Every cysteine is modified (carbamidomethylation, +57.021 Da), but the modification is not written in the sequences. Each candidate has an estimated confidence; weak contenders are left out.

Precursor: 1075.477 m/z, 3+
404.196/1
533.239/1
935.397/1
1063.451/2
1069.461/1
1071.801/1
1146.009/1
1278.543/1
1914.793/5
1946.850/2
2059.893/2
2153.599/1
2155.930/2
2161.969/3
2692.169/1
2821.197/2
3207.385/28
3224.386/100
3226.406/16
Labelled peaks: y3 = 404.20 | y4 = 533.24 | y7 = 935.40 | y9 = 1063.45 | p-H2O^3 = 1069.46 | y11 = 1278.54 | y17 = 1914.79 | b17 = 1946.85 | b19 = 2161.97 | b24 = 2692.17 | b25 = 2821.20 | p = 3224.39
Top candidate: VLNMVHQMDLEGFGNCTNTGACEIECPK (tentative)
Precursor neutral mass: 3223.409 Da

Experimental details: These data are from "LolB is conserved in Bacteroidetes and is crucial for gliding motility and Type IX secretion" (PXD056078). Sample species: Flavobacterium johnsoniae. Enzymatic digestion was performed using trypsin. For these measurements the instrument was timsTOF Pro.